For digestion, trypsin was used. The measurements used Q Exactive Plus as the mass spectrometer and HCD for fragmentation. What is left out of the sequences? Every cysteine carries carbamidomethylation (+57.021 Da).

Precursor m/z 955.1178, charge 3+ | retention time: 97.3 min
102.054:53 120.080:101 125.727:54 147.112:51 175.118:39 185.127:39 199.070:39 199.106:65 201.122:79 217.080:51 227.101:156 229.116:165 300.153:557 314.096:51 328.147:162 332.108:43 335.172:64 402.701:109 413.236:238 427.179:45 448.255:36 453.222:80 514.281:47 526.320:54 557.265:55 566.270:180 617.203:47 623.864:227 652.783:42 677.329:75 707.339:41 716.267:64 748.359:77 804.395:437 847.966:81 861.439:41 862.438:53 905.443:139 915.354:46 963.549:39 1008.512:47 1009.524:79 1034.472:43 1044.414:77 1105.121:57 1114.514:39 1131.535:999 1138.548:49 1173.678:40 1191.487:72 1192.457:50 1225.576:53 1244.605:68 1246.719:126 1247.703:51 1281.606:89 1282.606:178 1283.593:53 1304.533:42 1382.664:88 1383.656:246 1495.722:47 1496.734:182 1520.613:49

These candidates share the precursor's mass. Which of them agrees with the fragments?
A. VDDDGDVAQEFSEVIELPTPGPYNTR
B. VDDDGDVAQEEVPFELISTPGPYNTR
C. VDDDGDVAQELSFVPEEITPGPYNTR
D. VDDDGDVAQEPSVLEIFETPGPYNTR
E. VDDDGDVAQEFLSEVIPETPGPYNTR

Option E, VDDDGDVAQEFLSEVIPETPGPYNTR. Number of matched b and y ions: 12 for A, 10 for B, 10 for C, 11 for D and 16 for E.

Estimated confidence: almost certain, 99%
Fragment assignments:
- 102.05: Imm-E
- 120.08: Imm-F
- 175.12: y1+
- 328.15: PET internal
- 402.70: y7++
- 453.22: y8++
- 557.27: y10-H2O++
- 566.27: y10++
- 617.20: b6+
- 707.34: y6+
- 716.27: b7+
- 804.40: y7+
- 905.44: y8+
- 915.35: b9+
- 1034.47: y9+
- 1044.41: b10+
- 1114.51: y10-NH3+
- 1131.54: y10+
- 1191.49: b11+
- 1244.61: y11+
- 1304.53: b12+
- 1520.61: b14+